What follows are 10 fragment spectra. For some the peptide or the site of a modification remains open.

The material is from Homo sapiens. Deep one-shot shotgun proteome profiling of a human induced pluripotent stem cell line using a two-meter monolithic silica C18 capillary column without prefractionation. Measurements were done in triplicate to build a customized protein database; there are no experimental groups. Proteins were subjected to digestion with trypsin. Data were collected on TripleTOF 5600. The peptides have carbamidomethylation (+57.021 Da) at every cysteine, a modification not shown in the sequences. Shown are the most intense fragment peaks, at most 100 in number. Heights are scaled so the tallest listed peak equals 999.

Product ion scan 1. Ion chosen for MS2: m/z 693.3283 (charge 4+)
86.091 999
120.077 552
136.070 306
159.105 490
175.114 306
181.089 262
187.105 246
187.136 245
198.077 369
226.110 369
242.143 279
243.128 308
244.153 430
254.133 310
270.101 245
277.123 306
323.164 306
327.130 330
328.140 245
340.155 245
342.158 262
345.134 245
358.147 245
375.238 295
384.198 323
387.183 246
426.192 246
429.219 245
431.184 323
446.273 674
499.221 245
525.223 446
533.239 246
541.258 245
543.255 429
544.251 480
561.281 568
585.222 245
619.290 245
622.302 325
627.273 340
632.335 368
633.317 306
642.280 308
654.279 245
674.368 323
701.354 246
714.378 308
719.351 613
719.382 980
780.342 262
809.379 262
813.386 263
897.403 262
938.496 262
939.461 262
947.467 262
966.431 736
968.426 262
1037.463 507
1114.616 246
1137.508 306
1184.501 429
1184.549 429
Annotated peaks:
- 719.382: y7
- 966.431: y9
- 446.273: y4
- 1037.463: y10
- 544.251: b5
- 543.255: int DLQW
- 1184.549: y11
- 632.335: y6
- 431.184: b4
- 375.238: y3
- 187.105: b2
- 701.354: y7-H2O
Sequence: SVEDLQWSPTENTVFASCSADASIR, 90%

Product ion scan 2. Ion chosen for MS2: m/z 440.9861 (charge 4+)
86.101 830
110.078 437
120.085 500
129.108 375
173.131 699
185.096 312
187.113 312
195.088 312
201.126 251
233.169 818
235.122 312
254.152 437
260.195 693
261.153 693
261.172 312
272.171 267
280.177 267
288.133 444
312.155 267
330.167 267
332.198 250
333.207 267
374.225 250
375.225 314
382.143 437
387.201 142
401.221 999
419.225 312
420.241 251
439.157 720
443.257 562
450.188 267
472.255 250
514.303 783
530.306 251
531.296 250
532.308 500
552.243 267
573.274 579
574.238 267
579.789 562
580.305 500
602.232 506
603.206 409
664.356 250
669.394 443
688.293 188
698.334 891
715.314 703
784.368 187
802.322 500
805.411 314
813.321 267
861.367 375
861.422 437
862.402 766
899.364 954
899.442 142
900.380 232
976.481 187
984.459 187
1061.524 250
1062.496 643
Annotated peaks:
- 401.221: b4-H2O
- 698.334: y6
- 233.169: a2
- 514.303: b5-H2O
- 439.157: int GHED
- 260.195: y2
- 261.153: b2
- 579.789: y10++
- 532.308: b5
- 861.422: y7
- 375.225: y3
- 419.225: b4
- 312.155: y5-H2O++
- 332.198: b3
- 1061.524: y9
Sequence: IFASIAPSIYGHEDIK, 99%

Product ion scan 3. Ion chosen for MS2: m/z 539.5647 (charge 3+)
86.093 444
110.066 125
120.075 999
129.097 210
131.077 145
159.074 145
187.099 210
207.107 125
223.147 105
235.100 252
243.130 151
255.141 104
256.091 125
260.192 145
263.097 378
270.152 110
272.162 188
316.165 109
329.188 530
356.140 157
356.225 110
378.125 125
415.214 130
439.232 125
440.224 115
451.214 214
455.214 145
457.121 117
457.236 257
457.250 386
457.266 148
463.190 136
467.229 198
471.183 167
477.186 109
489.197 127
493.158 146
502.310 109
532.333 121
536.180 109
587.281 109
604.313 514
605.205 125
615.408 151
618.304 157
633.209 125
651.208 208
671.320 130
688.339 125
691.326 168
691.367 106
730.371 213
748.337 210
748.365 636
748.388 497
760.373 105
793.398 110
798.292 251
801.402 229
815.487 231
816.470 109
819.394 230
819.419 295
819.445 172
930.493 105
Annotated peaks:
- 748.365: y7
- 329.188: y3
- 604.313: y5
- 457.250: y4
- 819.419: y8
- 798.292: b7
- 801.402: y8-H2O
- 730.371: y7-H2O
- 651.208: b6
- 131.077: a2
- 159.074: b2
- 256.091: b3-H2O
- 378.125: int DDF
- 633.209: b6-H2O
- 440.224: y4-NH3
- 587.281: y5-NH3
- 255.141: y2-NH3
Sequence: GTDDFDFAGSFQGPR, 90%

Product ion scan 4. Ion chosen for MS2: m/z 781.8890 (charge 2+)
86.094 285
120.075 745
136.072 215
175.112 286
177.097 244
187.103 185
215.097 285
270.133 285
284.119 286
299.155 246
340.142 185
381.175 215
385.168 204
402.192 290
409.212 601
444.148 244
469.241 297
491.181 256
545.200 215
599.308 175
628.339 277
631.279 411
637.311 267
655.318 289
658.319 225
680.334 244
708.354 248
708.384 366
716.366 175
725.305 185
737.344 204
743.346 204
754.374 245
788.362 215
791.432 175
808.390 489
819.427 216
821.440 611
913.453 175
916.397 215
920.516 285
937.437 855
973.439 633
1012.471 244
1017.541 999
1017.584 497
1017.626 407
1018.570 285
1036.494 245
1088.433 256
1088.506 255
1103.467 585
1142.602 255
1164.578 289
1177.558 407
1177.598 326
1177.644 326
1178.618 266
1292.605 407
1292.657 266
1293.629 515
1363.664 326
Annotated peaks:
- 937.437: y8
- 1293.629: y11
- 808.390: y7
- 1164.578: y10
- 86.094: imm. L/I
- 1036.494: y9
- 737.344: y6
Sequence: GVLEQVEAYQAEAR, 90%

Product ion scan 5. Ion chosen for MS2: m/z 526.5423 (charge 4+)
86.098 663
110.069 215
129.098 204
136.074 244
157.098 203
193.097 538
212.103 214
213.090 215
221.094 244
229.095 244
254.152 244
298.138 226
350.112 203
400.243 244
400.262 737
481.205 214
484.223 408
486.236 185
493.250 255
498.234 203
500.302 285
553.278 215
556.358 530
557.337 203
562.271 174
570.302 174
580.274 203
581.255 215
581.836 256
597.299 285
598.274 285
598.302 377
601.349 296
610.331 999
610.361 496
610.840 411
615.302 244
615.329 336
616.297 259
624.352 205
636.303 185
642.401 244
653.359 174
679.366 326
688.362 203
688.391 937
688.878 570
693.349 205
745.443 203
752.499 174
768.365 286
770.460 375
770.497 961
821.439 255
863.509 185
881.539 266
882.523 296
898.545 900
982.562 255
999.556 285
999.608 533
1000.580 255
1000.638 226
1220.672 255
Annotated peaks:
- 770.497: y7
- 688.391: y13++
- 898.545: y8
- 400.262: y4
- 86.098: imm. L/I
- 999.608: y9
- 556.358: y5
- 484.223: b5-H2O
- 601.349: y11-H2O++
- 500.302: y9++
- 597.299: b6-H2O
- 598.274: b6-NH3
- 581.836: y10++
- 982.562: y9-NH3
- 136.074: imm. Y
- 254.152: int PGV
- 615.302: b6
Sequence: VNNSSLIGVGYTQTLRPGVK, 90%

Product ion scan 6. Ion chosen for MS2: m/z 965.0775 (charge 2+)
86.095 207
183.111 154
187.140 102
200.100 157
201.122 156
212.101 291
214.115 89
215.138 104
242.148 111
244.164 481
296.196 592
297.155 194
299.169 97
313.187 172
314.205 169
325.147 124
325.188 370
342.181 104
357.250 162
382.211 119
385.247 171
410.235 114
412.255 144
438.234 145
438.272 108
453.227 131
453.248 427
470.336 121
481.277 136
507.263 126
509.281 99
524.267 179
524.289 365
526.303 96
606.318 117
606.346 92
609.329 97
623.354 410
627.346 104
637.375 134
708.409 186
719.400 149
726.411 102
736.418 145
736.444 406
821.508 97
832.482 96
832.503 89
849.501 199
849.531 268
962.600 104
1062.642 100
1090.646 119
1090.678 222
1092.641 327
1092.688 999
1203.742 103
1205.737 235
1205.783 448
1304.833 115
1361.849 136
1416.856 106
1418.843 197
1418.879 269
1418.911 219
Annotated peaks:
- 849.531: b17++
- 1090.678: y10
- 86.095: imm. L/I
- 708.409: b8-H2O
- 627.346: b7
- 1203.742: y11
- 726.411: b8
- 299.169: b3
- 609.329: b7-H2O
Sequence: LGQASLGVIKVISGFVKGR, 90%

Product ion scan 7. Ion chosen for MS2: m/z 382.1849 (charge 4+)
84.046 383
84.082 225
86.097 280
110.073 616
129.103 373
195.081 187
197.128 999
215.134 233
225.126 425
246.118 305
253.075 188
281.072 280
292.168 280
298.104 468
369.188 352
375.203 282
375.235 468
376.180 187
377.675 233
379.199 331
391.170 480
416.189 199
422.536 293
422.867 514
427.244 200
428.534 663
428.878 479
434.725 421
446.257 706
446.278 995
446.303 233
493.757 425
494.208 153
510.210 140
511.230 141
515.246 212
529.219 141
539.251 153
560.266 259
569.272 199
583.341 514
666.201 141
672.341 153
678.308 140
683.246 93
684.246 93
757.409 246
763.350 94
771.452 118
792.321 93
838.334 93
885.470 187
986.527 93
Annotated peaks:
- 446.278: y4
- 428.534: y11+++
- 110.073: imm. H
- 583.341: y5
- 375.235: y3
- 225.126: b2-H2O
- 493.757: y9++
- 434.725: y8-NH3++
- 84.046: imm. E-H2O
- 379.199: y7++
- 86.097: imm. L/I
- 292.168: y5++
- 757.409: y7
- 377.675: p-H2O++++
- 885.470: y8
Sequence: ELCHTQSSHASLR, 99%

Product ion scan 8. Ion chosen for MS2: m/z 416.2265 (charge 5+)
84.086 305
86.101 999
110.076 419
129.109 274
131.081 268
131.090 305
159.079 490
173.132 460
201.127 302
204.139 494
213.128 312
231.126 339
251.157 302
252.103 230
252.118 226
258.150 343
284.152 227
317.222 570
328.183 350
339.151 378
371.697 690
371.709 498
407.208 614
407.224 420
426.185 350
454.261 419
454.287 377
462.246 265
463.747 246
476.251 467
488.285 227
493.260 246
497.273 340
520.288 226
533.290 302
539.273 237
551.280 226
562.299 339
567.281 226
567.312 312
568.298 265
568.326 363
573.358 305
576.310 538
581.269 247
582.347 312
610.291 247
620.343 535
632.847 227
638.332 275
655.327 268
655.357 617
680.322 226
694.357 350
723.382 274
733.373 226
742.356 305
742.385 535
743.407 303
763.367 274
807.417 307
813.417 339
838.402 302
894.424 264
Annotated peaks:
- 371.697: y7++
- 655.357: y6
- 407.208: y8++
- 317.222: y3
- 576.310: b11++
- 742.385: y7
- 159.079: b2
- 476.251: b9++
- 568.326: y5
- 328.183: y6++
- 813.417: y8
- 567.312: b11-H2O++
- 838.402: b8
- 638.332: y6-NH3
- 131.081: a2
- 632.847: b12++
Sequence: SAVADKHELLSLASSNHLGK, 90%

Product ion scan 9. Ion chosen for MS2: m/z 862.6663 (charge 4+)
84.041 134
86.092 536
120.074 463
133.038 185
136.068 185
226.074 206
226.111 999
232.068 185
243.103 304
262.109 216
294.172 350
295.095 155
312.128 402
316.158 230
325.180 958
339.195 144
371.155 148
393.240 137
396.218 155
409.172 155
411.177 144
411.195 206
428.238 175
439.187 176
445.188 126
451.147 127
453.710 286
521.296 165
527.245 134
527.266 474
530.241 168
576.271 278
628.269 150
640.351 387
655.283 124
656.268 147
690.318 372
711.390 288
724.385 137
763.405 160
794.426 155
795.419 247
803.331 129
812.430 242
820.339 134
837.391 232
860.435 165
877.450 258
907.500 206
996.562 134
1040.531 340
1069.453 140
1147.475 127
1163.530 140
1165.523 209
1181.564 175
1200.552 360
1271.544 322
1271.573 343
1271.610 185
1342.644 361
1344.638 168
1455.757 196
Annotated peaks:
- 527.266: int PQVMA
- 312.128: b3-H2O
- 640.351: int PQVMAI
- 690.318: b6
- 1342.644: y11
- 1200.552: y9
- 1271.573: y10
- 1040.531: y8
- 576.271: b5
- 877.450: y7
- 837.391: b7
- 411.195: b4-H2O
- 1181.564: b10
- 860.435: y7-NH3
- 763.405: y6
- 1163.530: b10-H2O
Sequence: NQSVFNFCAIPQVMAIATLAACYNNQQVFK, 90%

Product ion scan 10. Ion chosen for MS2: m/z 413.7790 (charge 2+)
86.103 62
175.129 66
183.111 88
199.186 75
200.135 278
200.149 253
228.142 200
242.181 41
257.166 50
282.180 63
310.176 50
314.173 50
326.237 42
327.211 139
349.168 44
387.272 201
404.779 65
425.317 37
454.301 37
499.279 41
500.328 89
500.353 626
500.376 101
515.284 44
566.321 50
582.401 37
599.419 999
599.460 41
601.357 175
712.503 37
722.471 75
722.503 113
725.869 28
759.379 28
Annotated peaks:
- 599.419: y5
- 500.353: y4
- 200.149: a2
- 387.272: y3
- 228.142: b2
- 327.211: b3
- 404.779: p-H2O++
- 582.401: y5-NH3
Sequence: ARVIVIR, 55%; else other, 45%